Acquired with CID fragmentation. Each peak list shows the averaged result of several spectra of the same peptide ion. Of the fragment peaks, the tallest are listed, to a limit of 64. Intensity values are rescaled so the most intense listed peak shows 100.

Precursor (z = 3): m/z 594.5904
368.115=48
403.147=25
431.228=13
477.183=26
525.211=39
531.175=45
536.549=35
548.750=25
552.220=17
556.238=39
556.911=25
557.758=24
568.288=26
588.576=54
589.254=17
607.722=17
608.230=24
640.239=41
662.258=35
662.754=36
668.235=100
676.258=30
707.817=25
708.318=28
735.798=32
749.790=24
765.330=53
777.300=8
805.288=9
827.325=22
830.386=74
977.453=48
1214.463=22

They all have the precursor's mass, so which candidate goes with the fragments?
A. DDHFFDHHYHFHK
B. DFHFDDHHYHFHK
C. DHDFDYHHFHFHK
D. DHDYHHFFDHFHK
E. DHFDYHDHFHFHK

Pick D, DHDYHHFFDHFHK. Ion types: b and y; matched: 10 for A, 8 for B, 9 for C, 16 for D and 7 for E.

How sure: near certain
Matched peaks:
ion	m/z
y3	431.228
y4	568.288
y6	830.386
y7	977.453
y8²⁺	557.758
y10²⁺	707.817
y11²⁺	765.330
y12³⁺	556.238
b3	368.115
b4	531.175
b5	668.235
b6	805.288
b6²⁺	403.147
b9	1214.463
b9²⁺	607.722
b10²⁺	676.258
b11²⁺	749.790
y8-H2O²⁺	548.750
a5	640.239
a6	777.300
prec-H2O³⁺	588.576
b9²⁺+i	608.230
y10²⁺+i	708.318